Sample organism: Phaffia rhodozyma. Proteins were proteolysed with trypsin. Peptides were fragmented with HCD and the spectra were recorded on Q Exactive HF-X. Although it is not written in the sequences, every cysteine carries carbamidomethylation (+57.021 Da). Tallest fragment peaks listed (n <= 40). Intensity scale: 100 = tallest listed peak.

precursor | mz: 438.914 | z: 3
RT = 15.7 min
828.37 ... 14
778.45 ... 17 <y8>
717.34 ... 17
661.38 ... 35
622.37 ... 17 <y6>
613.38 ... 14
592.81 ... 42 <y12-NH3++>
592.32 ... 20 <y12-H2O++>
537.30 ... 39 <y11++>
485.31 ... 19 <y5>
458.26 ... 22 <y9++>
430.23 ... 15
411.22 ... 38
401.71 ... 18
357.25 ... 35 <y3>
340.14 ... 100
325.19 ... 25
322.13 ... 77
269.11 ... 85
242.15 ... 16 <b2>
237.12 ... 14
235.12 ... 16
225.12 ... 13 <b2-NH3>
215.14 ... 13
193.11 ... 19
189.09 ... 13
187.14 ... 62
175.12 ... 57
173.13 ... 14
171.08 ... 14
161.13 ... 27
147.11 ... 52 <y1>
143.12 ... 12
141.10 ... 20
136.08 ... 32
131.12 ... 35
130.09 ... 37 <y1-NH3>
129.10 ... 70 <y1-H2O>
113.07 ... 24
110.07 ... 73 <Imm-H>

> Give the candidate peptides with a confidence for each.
{"LQGTHGVHGAPLK": "99%"}

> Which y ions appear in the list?
y1, y3, y5, y6, y8, y9 and y11.

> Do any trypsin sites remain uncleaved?
None present.

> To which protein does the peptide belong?
Transketolase (A0A0F7SRS6), residues 256 to 268.